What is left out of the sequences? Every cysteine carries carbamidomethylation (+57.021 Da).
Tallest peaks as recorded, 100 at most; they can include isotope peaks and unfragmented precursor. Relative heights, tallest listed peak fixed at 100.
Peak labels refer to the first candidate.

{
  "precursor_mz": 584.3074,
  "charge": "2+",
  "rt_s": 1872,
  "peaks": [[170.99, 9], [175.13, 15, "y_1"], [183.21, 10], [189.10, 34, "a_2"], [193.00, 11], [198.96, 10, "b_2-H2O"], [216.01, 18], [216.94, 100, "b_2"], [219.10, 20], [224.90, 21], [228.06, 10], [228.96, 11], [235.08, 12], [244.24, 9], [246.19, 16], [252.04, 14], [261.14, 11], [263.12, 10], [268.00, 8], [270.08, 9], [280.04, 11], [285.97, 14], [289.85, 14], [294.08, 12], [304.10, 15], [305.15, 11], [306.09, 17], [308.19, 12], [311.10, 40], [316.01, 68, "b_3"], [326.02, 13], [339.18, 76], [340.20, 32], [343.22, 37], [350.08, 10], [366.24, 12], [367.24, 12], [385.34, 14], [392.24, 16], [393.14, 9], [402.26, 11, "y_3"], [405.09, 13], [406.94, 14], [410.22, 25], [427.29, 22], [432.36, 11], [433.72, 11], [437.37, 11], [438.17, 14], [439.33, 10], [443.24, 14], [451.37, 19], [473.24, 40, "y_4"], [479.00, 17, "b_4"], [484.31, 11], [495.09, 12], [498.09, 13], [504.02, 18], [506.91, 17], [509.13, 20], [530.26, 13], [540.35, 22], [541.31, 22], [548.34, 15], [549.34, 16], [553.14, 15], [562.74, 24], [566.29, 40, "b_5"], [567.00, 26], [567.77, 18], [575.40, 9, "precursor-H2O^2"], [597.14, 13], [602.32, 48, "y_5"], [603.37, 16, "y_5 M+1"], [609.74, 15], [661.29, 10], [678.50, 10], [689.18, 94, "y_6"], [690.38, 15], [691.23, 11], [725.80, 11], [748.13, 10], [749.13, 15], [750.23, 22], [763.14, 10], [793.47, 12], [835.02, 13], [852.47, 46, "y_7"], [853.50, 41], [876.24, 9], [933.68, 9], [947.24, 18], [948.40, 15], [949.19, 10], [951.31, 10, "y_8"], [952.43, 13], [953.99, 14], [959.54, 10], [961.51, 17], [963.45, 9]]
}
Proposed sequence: SEVYSEAVKR (prob. 0.99)
Molecular formula: C50H82N14O18
Calculated mass: 1166.5932 Da
Precursor mass error: +6.1 ppm
Share of listed intensity explained: 30%
Taxon: Escherichia coli
Order taken from the database: S1-E2, V8-K9

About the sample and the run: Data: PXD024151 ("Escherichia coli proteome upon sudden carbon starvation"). Sample from Escherichia coli. Recorded for this sample: material: cells. The digest was prepared with trypsin. Spectra from LTQ Orbitrap Elite, fragmentation method CID. Fragments were measured at unit resolution, so match them within 0.5 m/z.